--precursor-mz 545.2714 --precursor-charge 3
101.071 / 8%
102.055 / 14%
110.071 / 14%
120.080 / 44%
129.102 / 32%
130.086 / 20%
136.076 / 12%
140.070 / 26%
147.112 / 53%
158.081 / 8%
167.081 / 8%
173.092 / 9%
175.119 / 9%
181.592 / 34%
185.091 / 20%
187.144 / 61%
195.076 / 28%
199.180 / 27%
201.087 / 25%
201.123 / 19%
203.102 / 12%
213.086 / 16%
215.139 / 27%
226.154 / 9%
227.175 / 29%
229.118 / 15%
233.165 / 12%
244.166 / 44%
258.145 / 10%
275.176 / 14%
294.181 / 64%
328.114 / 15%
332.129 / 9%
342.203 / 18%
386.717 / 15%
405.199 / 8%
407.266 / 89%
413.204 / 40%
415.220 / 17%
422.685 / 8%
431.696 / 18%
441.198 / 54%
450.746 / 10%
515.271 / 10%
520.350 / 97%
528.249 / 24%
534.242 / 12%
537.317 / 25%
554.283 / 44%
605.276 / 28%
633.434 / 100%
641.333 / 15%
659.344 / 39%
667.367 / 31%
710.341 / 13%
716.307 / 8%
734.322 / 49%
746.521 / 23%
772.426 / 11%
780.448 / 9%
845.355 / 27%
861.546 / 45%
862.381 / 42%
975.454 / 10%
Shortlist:
- TLAEMLLQEAEEEK 99%
Calculated mass: 1632.7917 Da
Mass error: +0.4 ppm
Share of listed intensity explained: 34%
Bonds covered: 9 of 13
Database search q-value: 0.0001
Protein: Olfactomedin-like protein 1 (OLFML1, Q6UWY5)
Observed mass: 1632.792 Da
Interpreted peaks: 101.071 immonium Q | 102.055 immonium E | 129.102 y1-H2O | 130.086 y1-NH3 | 147.112 y1 | 187.144 a2 | 203.102 y3 2+ | 215.139 b2 | 258.145 y2-H2O | 332.129 int AEM | 405.199 y3 | 415.220 b4 | 422.685 y7-H2O 2+ | 431.696 y7 2+ | 528.249 b5-H2O | 534.242 y4 | 605.276 y5 | 641.333 b6-H2O | 659.344 b6 | 710.341 y12 2+ | 716.307 y6-H2O | 734.322 y6 | 772.426 b7 | 845.355 y7-NH3 | 862.381 y7 | 975.454 y8

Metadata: The sample derives from Homo sapiens. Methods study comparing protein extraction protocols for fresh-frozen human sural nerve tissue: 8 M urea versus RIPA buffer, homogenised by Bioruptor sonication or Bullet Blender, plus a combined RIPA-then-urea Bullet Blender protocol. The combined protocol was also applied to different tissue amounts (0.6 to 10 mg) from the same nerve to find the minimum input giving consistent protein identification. Recorded for this sample: material: sural nerve tissue, fresh frozen; extract: RIPA buffer then 8 M urea, Bullet Blender; dose: 10000 µg tissue. Enzyme used for proteolysis: trypsin. Instrument = Orbitrap Eclipse; fragmentation = HCD.